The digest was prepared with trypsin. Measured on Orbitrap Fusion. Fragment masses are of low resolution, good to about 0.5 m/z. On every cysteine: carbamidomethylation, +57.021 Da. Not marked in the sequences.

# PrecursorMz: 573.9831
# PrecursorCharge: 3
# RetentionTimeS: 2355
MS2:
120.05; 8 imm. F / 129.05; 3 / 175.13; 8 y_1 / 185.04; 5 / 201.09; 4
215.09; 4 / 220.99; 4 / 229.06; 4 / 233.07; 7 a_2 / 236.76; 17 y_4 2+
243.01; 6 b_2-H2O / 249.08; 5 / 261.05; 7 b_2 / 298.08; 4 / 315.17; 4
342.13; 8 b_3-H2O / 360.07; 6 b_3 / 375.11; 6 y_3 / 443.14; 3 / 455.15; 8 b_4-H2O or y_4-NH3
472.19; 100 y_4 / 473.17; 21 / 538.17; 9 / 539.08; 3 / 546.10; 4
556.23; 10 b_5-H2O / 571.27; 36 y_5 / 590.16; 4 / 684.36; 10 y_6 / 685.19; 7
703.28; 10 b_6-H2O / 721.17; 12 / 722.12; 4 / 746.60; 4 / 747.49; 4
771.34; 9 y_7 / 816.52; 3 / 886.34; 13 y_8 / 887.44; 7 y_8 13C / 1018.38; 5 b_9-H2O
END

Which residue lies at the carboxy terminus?
R, arginine.

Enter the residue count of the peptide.
The peptide has 15 residues.

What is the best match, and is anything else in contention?
  EMVLTFIDSLVPTVR	99%

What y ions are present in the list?
y1, y3, y4, y5, y6, y7 and y8.

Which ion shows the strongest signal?
The ion y_4 accounts for m/z 472.19: the last 4 residues (PTVR), charge 1+.

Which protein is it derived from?
Lethal (3) 80Fj, isoform A (l(3)80Fj, Q7PLL6, Drosophila melanogaster), residues 1955 to 1969.

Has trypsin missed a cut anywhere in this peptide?
No.